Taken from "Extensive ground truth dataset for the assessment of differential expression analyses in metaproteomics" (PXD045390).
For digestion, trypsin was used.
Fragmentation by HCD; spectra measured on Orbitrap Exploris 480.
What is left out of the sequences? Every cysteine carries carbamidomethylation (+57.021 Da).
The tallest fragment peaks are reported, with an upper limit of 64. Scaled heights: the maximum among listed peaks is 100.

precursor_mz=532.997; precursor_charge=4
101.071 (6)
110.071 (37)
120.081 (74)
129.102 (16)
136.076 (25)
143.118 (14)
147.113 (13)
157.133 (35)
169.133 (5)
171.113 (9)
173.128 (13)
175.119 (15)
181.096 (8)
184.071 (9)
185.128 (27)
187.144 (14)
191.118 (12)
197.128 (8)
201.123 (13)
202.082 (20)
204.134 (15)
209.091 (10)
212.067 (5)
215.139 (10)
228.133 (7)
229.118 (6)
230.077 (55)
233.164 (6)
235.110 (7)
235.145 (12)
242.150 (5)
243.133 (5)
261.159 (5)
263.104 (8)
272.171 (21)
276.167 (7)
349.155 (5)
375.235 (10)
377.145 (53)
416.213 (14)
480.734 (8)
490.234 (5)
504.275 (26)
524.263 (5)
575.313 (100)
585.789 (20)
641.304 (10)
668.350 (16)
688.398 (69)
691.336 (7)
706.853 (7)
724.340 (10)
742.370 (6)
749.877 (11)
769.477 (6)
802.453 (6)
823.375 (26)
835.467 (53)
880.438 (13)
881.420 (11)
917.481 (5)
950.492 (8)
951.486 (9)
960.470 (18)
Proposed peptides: none found
Observed mass: 2127.959 Da